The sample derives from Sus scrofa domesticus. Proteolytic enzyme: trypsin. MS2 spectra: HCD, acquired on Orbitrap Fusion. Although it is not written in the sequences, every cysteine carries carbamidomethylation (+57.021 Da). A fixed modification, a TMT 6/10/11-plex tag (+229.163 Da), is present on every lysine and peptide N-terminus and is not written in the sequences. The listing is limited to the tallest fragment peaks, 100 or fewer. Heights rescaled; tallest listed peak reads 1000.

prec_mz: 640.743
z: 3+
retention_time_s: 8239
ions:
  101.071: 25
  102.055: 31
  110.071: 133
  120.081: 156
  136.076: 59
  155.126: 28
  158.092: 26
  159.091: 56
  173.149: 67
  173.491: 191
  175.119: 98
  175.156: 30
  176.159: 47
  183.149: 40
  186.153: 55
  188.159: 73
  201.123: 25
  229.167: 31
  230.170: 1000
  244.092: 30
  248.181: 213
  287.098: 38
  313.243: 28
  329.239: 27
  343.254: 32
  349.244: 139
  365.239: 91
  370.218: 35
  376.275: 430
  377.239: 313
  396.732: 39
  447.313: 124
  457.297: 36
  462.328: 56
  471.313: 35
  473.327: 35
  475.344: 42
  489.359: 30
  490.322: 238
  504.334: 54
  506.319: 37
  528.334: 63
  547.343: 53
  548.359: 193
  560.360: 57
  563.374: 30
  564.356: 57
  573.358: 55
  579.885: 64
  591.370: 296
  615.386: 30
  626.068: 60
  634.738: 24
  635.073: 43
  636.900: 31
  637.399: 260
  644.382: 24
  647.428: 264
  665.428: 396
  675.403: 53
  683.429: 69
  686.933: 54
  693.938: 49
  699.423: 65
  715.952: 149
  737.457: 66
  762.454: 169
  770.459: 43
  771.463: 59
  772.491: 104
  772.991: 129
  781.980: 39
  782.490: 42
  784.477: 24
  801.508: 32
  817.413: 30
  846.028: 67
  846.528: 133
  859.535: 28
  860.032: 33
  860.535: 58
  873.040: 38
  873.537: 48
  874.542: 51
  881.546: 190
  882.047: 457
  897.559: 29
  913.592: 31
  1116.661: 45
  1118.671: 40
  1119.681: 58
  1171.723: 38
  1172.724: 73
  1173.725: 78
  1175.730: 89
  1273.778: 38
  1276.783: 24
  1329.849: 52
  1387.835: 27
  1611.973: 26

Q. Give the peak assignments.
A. 376.275 is y1 +K, 447.313 is y2 +A, 548.359 is y3 +T, 647.428 is y4 +V, 762.454 is y5 +D, 560.360 is y6(2+) +K, 1329.849 is y8 +PL, 665.428 is y8(2+), 715.952 is y9(2+) +T, 772.491 is y10(2+) +L, 377.239 is b1 +F, 490.322 is b2 +L, 591.370 is b3 +T, 801.508 is b5 +PL, 579.885 is b6(2+) +K, 637.399 is b7(2+) +D, 686.933 is b8(2+) +V, 737.457 is b9(2+) +T, 573.358 is b3-H2O, 349.244 is a1, 462.328 is a2, 563.374 is a3, 634.738 is prec-H2O(3+), 635.073 is prec-NH3(3+), 201.123 is internal-VT, 683.429 is internal-PLKD, 120.081 is F immonium, 230.170 is cleaved tag, 772.991 is y10(2+)+i

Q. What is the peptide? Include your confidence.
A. FLTPLKDVTAK
Assignment confidence: secure, 99%
Lower-ranked matches: none found

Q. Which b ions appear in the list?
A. b1, b2, b3, b5, b6, b7, b8 and b9.

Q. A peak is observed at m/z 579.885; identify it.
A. The annotation at m/z 579.885 is b6(2+), which stands for the first 6 residues (FLTPLK), charge 2+.

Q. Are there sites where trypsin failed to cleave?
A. 1 in total, after K6.

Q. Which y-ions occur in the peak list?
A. y1, y2, y3, y4, y5, y6, y8, y9 and y10.